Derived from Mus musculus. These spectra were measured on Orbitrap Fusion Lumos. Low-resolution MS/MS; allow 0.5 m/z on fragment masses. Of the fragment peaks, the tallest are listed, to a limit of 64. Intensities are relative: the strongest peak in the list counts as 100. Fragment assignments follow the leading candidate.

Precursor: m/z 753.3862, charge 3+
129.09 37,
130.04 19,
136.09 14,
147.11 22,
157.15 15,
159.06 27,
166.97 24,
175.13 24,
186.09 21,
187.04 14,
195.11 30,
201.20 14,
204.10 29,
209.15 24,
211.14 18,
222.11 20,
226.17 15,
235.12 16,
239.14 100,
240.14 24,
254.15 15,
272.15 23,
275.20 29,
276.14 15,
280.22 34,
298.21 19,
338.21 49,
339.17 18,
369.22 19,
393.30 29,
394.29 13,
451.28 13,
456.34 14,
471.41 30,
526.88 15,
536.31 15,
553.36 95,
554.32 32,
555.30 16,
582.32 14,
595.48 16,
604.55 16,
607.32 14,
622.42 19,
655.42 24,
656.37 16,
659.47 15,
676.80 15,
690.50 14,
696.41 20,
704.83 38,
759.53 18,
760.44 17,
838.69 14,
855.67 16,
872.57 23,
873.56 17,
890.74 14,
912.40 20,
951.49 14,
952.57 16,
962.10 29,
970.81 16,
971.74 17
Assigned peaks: 157.15 = y_1-18, 175.13 = y_1, 211.14 = a_2, 226.17 = b_4^2+, 239.14 = b_2, 338.21 = b_3, 451.28 = b_4, 456.34 = y_4, 526.88 = b_10^2+ or y_14^3+, 536.31 = y_5-17, 553.36 = y_5, 554.32 = y_5 isotope, 622.42 = y_6-98, 759.53 = y_7-98, 855.67 = y_16-98^2+, 872.57 = y_8-98, 971.74 = y_9-98
Top candidate: THVLTEQSGVHVLHS(+79.97)PPAIR
Conf.: firm
Mods: phosphorylation on S15 | Molecular formula: C96H157N30O31P | Calculated monoisotopic mass: 2257.1369 Da | Matched intensity: 34% | Bond coverage: 6 of 19 | From protein: Microtubule cross-linking factor 1 (Mtcl1, Q3UHU5) | Residues: 1487-1506 | Protein's organism: Mus musculus | Neutral mass: 2257.137 Da | Order taken from the database: T1-H2, T5-S15, P17-I19